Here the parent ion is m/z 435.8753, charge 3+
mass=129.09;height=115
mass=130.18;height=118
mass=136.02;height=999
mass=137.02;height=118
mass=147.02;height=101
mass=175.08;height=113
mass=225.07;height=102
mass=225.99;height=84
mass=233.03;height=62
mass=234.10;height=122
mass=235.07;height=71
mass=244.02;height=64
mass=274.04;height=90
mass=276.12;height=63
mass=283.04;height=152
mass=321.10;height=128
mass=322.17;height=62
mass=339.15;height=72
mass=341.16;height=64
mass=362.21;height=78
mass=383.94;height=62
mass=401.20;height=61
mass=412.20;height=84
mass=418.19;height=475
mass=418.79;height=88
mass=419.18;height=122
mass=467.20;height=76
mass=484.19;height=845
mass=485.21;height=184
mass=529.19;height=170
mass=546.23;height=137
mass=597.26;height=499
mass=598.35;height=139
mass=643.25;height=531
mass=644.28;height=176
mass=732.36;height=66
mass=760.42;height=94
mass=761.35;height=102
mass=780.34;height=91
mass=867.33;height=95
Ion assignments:
136.02	imm. Y
643.25	y(5)
418.19	y(3)
644.28	y(5) isotope
283.04	a(2)
546.23	y(4)
175.08	y(1)
867.33	y(7)
760.42	b(6)
780.34	y(6)
401.20	y(3)-NH3
Best hit: YFQSHPQWGR
ID confidence: high
Modified residues: none | Error: -0.8 ppm | Backbone bonds with an ion: 6 of 9 | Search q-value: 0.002 | Protein: ABC-1 (Tery_3425, Q10Z03) | Taxon: Trichodesmium erythraeum | Order not fixed by the main ion series: Y1-Q3, W8-G9

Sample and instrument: Sampled organism(s): Trichodesmium erythraeum IMS101. Protein cleavage by trypsin. Analysis was carried out on Orbitrap Fusion. The fragment scans are low resolution (about ±0.5 m/z).